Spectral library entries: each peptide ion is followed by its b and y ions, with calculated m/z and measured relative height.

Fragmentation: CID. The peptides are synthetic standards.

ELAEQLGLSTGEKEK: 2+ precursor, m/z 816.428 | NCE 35
243.134 2 b2
276.155 2 y2
314.171 3 b3
389.701 1 y7²⁺
404.250 7 y3
443.214 6 b4
531.295 2 y10²⁺
533.293 4 y4
571.272 9 b5
590.314 8 y5
595.325 6 y11²⁺
659.846 20 y12²⁺
678.854 2 b13²⁺
684.356 11 b6
691.362 18 y6
695.365 15 y13²⁺
741.378 10 b7
743.375 3 b14²⁺
751.907 28 y14²⁺
778.394 39 y7
854.462 10 b8
891.478 13 y8
941.494 6 b9
948.500 100 y9
1061.584 51 y10
1099.563 8 b11
1189.642 16 y11
1228.606 6 b12
1318.685 20 y12
1389.722 6 y13
1485.743 7 b14

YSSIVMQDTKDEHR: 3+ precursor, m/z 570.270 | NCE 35
251.103 10 b2
312.178 2 y2
338.135 1 b3
393.199 7 y6²⁺
441.220 2 y3
451.219 4 b4
514.741 5 y8²⁺
550.287 3 b5
556.247 3 y4
580.262 11 y9²⁺
629.796 50 y10²⁺
686.338 18 y11²⁺
699.316 2 b12²⁺
729.854 100 y12²⁺
773.370 23 y13²⁺

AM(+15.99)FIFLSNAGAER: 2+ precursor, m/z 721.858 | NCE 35
219.080 4 b2
304.162 6 y2
366.148 17 b3
375.199 7 y3
409.212 2 y8²⁺
432.220 15 y4
479.232 19 b4
503.257 14 y5
539.288 2 y10²⁺
612.822 9 y11²⁺
617.300 40 y6
626.301 19 b5
686.340 8 y12²⁺
704.332 100 y7
739.385 24 b6
817.416 35 y8
826.417 19 b7
940.460 6 b8
964.485 66 y9
1011.497 9 b9
1068.518 10 b10
1077.569 14 y10
1139.555 6 b11
1224.637 20 y11
1268.598 5 b12

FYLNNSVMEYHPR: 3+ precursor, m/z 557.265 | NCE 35
272.172 2 y2
311.139 11 b2
409.231 2 y3
416.692 3 y6²⁺
424.223 2 b3
466.226 2 y7²⁺
509.742 3 y8²⁺
538.266 1 b4
566.764 2 y9²⁺
572.294 2 y4
623.785 21 y10²⁺
680.327 100 y11²⁺
701.337 2 y5
761.859 12 y12²⁺
832.377 3 y6

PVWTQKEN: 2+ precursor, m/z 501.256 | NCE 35
197.128 31 b2
262.103 3 y2
383.208 12 b3
390.198 8 y3
403.196 7 y6²⁺
435.229 58 b7²⁺
452.730 2 y7²⁺
484.255 35 b4
518.257 11 y4
612.314 5 b5
619.305 32 y5
740.409 5 b6
805.384 100 y6
869.452 10 b7
904.452 7 y7

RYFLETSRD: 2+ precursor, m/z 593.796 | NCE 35
290.146 1 y2
320.172 4 b2
377.178 3 y3
434.214 2 y7²⁺
467.240 7 b3
478.226 46 y4
527.277 100 b8²⁺
580.324 19 b4
607.268 6 y5
709.367 65 b5
720.352 9 y6
810.414 16 b6
867.421 17 y7
897.446 14 b7
1030.484 26 y8

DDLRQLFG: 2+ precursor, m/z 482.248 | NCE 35
223.108 30 y2
231.061 2 b2
336.192 1 y3
344.145 2 b3
367.221 1 y6²⁺
371.198 7 b6²⁺
444.732 100 b7²⁺
464.250 5 y4
500.246 4 b4
620.352 7 y5
628.305 3 b5
733.436 5 y6
741.389 67 b6

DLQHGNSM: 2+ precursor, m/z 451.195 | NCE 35
150.058 38 y1
229.118 28 b2
237.090 59 y2
276.132 3 b5²⁺
337.140 3 y6²⁺
351.133 5 y3
357.177 5 b3
376.670 36 b7²⁺
393.682 8 y7²⁺
408.155 8 y4
494.236 10 b4
545.214 10 y5
551.257 23 b5
665.300 85 b6
673.272 36 y6
752.332 100 b7

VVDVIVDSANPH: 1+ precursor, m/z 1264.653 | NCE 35
367.172 7 y3
413.239 27 b4
438.210 12 y4
525.242 96 y5
526.324 74 b5
625.392 49 b6
640.269 65 y6
739.337 57 y7
740.419 38 b7
827.451 27 b8
852.421 45 y8
898.488 69 b9
951.489 100 y9
1012.531 97 b10
1066.516 29 y10
1109.584 36 b11
1165.585 8 y11

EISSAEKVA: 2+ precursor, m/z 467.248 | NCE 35
189.123 12 y2
243.134 20 b2
259.153 8 y5²⁺
317.218 36 y3
330.166 16 b3
346.185 36 y7²⁺
373.190 12 b7²⁺
402.727 16 y8²⁺
417.198 16 b4
422.724 68 b8²⁺
446.261 56 y4
488.235 4 b5
517.298 32 y5
604.330 20 y6
691.362 100 y7
745.373 20 b7
804.446 8 y8
844.441 24 b8

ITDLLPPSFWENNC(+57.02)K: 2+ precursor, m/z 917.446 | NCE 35
330.166 5 b3
443.250 13 b4
556.334 22 b5
639.782 18 y10²⁺
696.324 2 y11²⁺
850.351 2 y6
984.540 1 b9
1181.504 2 y9
1278.557 100 y10
1391.641 3 y11

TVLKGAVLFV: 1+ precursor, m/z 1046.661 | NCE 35
442.302 2 b4
499.324 2 b5
570.361 11 b6
669.429 33 b7
733.461 12 y7
782.513 58 b8
846.545 11 y8
929.582 100 b9